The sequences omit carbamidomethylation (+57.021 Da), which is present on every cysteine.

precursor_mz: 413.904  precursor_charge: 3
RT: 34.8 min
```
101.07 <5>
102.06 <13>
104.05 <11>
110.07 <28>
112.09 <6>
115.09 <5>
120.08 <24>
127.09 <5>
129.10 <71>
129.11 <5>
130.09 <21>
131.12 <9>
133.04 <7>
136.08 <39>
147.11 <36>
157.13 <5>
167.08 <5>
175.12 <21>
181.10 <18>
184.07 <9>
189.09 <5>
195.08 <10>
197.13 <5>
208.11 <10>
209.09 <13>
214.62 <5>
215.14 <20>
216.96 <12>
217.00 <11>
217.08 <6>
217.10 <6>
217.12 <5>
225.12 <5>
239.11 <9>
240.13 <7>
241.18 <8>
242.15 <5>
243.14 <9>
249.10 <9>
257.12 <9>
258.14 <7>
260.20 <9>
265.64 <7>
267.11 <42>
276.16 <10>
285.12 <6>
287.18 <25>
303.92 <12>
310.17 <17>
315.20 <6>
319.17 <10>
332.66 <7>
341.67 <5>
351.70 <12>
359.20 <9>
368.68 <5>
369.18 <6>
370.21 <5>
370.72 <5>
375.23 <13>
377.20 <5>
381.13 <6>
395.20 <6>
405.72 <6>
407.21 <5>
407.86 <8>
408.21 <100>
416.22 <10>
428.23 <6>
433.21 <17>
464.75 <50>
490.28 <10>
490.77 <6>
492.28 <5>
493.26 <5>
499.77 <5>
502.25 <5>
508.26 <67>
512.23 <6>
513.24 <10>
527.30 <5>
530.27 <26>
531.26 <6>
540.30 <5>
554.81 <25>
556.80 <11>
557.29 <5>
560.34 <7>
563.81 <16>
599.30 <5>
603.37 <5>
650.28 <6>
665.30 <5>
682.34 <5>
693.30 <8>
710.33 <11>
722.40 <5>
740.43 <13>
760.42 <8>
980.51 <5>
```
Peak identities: 147.11 -> y1, 260.20 -> y2, 603.37 -> y5, 740.43 -> y6, 370.72 -> y6^2, 563.81 -> y9^2, 243.14 -> b2, 319.17 -> b5^2, 980.51 -> b8, 129.10 -> y1-H2O, 130.09 -> y1-NH3, 490.28 -> y8-H2O^2, 490.77 -> y8-NH3^2, 554.81 -> y9-H2O^2, 225.12 -> b2-H2O, 310.17 -> b5-H2O^2, 215.14 -> a2, 102.06 -> E immonium, 110.07 -> H immonium
Candidate sequences:
1. LEEKHETLLK (0.99)
Modifications: none
Theoretical neutral mass: 1238.6871 Da
Bond coverage: 6 of 9
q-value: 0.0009
Protein: Protein Hook homolog 1 (Hook1, Q8BIL5)
Position in protein: 402-411
Protein's organism: Mus musculus
Measured neutral mass: 1238.690 Da
Stretches of unproven order: E3-K4, E6-L8

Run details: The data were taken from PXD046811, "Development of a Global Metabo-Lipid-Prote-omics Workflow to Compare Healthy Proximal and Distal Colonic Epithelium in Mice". The biological source of the sample is Mus musculus. Recorded for this sample: genotype: wild type; health: healthy. The enzyme used for digestion was trypsin. Data were collected with HCD fragmentation on Q Exactive HF-X.